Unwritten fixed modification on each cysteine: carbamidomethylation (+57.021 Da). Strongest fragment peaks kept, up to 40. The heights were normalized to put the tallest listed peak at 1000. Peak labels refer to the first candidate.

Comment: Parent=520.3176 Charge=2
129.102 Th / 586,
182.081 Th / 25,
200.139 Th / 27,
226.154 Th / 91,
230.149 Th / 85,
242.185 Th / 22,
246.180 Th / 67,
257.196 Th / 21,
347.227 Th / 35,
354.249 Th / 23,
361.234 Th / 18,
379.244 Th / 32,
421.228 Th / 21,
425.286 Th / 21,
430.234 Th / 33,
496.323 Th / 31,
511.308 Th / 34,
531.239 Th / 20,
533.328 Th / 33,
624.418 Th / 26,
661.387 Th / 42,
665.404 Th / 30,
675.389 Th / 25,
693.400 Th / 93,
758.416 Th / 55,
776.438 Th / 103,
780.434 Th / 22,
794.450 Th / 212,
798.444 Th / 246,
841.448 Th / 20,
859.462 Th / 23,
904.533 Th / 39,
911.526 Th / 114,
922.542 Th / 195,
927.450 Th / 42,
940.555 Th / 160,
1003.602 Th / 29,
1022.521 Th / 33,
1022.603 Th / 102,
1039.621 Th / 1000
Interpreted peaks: 242.19: b2, 246.18: y2, 347.23: y3, 361.23: b3-H2O, 379.24: b3, 511.31: precursor-H2O++, 533.33: y5, 661.39: y6, 665.40: a6, 675.39: b6-H2O, 693.40: b6, 776.44: b7-H2O, 780.43: y7-H2O, 794.45: b7, 798.44: y7, 904.53: b8-H2O, 911.53: y8, 922.54: b8, 1039.62: precursor
Peptide candidates:
  KLHQSVTKV - 0.99
Calculated mass: 1038.6186 Da
Mass error: +2.0 ppm
Explained intensity: 62%
Bond coverage: 7 of 8
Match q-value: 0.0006

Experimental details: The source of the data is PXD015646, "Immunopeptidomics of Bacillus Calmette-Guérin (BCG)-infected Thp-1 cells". The sample: organism: Homo sapiens infected with Mycobacterium bovis BCG; strain: THP-1; material: macrophage-like cells (PMA-differentiated); treatment: infection with BCG-GFP; extract: HLA class I-bound peptides (W6/32 immunoprecipitation); fraction: pooled even HPLC fractions. Peptides analyzed as is, no protease digest. The mass spectrometer was Orbitrap Fusion Lumos.